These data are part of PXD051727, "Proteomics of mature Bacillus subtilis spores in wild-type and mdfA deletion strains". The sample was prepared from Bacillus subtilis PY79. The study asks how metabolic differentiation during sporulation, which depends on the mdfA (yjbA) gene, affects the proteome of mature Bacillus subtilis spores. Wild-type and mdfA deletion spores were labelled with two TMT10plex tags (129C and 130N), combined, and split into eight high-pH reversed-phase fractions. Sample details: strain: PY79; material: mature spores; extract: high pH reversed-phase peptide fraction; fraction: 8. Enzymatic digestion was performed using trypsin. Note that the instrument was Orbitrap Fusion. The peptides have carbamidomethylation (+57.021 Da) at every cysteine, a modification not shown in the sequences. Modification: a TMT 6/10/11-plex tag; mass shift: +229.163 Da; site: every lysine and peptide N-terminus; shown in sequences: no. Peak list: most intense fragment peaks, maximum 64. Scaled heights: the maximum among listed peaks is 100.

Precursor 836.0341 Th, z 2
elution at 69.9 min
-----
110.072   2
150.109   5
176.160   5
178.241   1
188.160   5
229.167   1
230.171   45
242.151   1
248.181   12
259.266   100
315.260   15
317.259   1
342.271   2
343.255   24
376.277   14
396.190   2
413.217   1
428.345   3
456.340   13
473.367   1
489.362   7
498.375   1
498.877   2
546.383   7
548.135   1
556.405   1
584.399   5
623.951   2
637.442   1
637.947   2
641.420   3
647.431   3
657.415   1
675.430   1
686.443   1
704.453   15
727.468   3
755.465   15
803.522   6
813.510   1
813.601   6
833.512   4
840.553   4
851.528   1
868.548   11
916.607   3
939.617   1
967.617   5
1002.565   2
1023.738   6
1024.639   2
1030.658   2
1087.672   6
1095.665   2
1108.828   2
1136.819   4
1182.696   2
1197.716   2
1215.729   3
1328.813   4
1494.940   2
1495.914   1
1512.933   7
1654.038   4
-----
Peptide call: IIQGNLVGTGLK
Est. probability: 99%
Formula: C70[13C]8H137N17[15N]2O20; Theoretical neutral mass: 1670.0496 Da; Precursor mass error: +2.4 ppm; Intensity explained: 54%; Measured neutral mass: 1670.054 Da
Marked peaks:
-----
110.072   2 none
150.109   5 none
176.160   5 none
178.241   1 none
188.160   5 none
229.167   1 none
230.171   45 cleaved tag
242.151   1 internal IQ
248.181   12 none
259.266   100 none
315.260   15 a1
317.259   1 none
342.271   2 none
343.255   24 b1
376.277   14 y1
396.190   2 none
413.217   1 internal IQGN
428.345   3 a2
456.340   13 b2
473.367   1 none
489.362   7 y2
498.375   1 none
498.877   2 none
546.383   7 y3
548.135   1 none
556.405   1 a3
584.399   5 b3
623.951   2 none
637.442   1 none
637.947   2 none
641.420   3 b4
647.431   3 y4
657.415   1 none
675.430   1 none
686.443   1 y5-H2O
704.453   15 y5
727.468   3 a5
755.465   15 b5
803.522   6 y6
813.510   1 none
813.601   6 none
833.512   4 none
840.553   4 a6
851.528   1 b6-NH3
868.548   11 b6
916.607   3 y7
939.617   1 a7
967.617   5 b7
1002.565   2 none
1023.738   6 none
1024.639   2 b8
1030.658   2 y8
1087.672   6 y9
1095.665   2 none
1108.828   2 none
1136.819   4 none
1182.696   2 none
1197.716   2 y10-H2O
1215.729   3 y10
1328.813   4 y11
1494.940   2 none
1495.914   1 none
1512.933   7 none
1654.038   4 none
-----